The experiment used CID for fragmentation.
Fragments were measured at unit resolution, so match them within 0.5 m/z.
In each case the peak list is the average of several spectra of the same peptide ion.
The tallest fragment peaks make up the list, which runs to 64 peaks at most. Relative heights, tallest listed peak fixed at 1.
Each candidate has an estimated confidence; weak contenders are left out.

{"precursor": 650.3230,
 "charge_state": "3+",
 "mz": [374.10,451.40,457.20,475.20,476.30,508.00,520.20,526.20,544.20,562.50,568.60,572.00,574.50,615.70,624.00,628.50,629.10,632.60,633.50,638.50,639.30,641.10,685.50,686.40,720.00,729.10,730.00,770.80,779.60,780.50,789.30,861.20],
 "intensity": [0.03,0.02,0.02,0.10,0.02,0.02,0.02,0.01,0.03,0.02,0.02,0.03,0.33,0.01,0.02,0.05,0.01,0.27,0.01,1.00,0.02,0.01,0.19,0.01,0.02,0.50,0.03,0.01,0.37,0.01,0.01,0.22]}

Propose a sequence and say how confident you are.
1. EVYTSNLQLGGTQVM(ox)HR, 99%

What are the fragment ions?
mz,ion
572.00,y10^2
628.50,y11^2
685.50,y12^2
729.10,y13^2
779.60,y14^2
520.20,y14^3
861.20,y15^2
574.50,y15^3
632.60,b12^2
374.10,b3-H2O
475.20,b4-H2O
544.20,b10-H2O^2
476.30,b4-H2O M+1

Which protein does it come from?
Acetyl-CoA carboxylase (cut6, P78820), residues 1810 to 1826.

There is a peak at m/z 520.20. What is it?
The ion y14^3 gives the peak at m/z 520.20; it corresponds to the last 14 residues (TSNLQLGGTQVMHR), charge 3+.